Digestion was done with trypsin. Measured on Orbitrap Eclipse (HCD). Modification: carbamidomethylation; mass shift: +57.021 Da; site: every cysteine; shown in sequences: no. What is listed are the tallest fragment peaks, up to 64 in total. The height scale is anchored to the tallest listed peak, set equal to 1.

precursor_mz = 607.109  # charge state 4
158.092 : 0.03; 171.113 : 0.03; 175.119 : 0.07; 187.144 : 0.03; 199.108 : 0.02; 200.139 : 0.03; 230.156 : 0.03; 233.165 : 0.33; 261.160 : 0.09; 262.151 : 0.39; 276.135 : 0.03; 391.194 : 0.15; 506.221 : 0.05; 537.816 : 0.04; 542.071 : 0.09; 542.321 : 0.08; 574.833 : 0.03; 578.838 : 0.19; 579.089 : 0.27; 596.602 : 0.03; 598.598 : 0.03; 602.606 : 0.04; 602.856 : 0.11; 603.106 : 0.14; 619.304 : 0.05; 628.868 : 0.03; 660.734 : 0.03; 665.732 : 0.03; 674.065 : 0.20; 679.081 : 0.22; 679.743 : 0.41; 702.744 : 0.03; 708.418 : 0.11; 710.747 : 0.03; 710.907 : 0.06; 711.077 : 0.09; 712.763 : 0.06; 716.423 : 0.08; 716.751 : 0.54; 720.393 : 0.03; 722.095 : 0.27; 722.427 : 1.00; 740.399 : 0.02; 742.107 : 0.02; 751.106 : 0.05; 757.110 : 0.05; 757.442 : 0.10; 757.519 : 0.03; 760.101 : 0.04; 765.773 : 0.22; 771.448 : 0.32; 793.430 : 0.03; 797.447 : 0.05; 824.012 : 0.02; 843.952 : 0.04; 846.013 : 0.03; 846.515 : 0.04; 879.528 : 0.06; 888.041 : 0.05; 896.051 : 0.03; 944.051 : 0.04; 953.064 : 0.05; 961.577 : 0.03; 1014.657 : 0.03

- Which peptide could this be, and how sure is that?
  LFQGNALLRRLVRIGVLDESR, probability 99%

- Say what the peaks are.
  158.09: y1-NH3, 171.11: int. IG, 175.12: y1, 233.17: a2, 261.16: b2, 262.15: y2, 276.14: int. FQ, 391.19: y3, 506.22: y4, 542.07: y19(4+), 542.32: y19(4+) iso1, 578.84: y20(4+), 579.09: y20(4+) iso1, 602.61: p-H2O(4+), 602.86: p-NH3(4+), 603.11: p-NH3(4+) iso1, 619.30: y5, 628.87: y11(2+), 660.73: y17(3+), 679.08: b18(3+), 679.74: y18(3+), 722.10: b19(3+), 722.43: y19(3+), 751.11: b20(3+), 771.45: y20(3+), 846.01: b15-NH3(2+), 846.52: b15-NH3(2+) iso1